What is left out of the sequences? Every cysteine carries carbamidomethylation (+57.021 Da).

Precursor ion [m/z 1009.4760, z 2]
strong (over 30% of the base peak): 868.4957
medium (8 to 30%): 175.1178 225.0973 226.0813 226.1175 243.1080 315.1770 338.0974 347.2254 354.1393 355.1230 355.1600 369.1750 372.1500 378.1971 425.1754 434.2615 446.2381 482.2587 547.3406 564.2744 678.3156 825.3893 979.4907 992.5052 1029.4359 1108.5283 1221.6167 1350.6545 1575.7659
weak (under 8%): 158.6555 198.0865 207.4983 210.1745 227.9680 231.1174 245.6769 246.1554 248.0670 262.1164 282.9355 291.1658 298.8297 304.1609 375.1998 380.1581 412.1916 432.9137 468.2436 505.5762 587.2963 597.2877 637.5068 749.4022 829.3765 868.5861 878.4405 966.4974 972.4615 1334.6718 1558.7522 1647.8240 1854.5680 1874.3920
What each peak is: y3 +SLK (347.2254) | y4 +S (434.2615) | y5 +L (547.3406) | y7 +SD (749.4022) | y8 +E (878.4405) | y9 +T (979.4907) | y10 +E (1108.5283) | y11 +L (1221.6167) | y12 +E (1350.6545) | y14 +PQ (1575.7659) | b2 +QN (243.1080) | b3 +E (372.1500) | y14-NH3 (1558.7522) | b2-H2O (225.0973) | b2-NH3 (226.0813) | b3-H2O (354.1393) | b3-NH3 (355.1230) | b4-H2O (425.1754) | int. PQE (355.1600) | int. PQEL (468.2436) | int. PQELE (597.2877)
Putative peptide: QNEAPQELETESDLSSLK 0.99
Modified residues: none
Chemical formula: C83H136N22O36
Monoisotopic mass: 2016.9488 Da
Error: -5.6 ppm
Explained intensity: 36%
Bonds covered: 12 of 17
Source protein: dipeptidase E (Fjoh_1768, A5FJ18)
Taxon: Flavobacterium johnsoniae
Order not fixed by the main ion series: Q1-N2, P5-Q6, S12-D13, S16-K18

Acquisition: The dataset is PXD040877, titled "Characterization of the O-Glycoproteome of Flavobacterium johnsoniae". The origin of the sample is Flavobacterium johnsoniae UW101. Sample details: strain: UW101; material: soluble fraction; extract: SDS-PAGE gel bands, trypsin digest. Proteolytic enzyme: trypsin. MS/MS acquired on Orbitrap Fusion Lumos.